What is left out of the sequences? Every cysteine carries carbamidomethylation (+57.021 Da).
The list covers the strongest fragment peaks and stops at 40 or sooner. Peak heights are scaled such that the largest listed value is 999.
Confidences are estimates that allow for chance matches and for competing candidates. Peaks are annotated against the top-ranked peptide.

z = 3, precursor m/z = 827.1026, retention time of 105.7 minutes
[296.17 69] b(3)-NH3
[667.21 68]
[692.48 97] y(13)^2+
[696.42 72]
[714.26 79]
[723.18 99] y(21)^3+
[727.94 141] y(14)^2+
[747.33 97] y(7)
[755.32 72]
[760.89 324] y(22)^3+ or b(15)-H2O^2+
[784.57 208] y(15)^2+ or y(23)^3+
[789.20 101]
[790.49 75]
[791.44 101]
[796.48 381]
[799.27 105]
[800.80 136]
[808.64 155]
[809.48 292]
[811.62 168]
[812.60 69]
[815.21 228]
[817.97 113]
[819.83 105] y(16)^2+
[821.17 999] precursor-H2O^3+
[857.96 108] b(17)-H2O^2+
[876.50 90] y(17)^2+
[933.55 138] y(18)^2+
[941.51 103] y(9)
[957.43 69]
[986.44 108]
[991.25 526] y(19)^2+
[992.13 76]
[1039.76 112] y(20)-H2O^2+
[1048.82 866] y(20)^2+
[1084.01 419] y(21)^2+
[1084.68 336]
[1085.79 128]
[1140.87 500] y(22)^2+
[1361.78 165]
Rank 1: QALADDNLALAESLLGHPFAISGR (90%)
Chemical formula: C109H175N31O35
Mass error: -0.3 ppm
Bonds covered: 11 of 23
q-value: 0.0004
Neutral mass: 2478.286 Da
Order not shown by the fragments: Q1-A2, A9-L10, E12-L15, G16-H17, P18-R24

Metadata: The sample is from Escherichia coli. The study asks how formylation or acetylation of initiator methionines affects their oxidation and their enzymatic reduction by methionine sulfoxide reductases. These two runs appear to be in vitro assays of a formylated MobB N-terminal substrate reduced by MsrA or by MsrB. Sample details: method: C18 nanoLC, Orbitrap Fusion Lumos, positive mode, DDA CID. Digestion protease: trypsin. Fragmentation: CID. Low-resolution MS/MS; allow 0.5 m/z on fragment masses.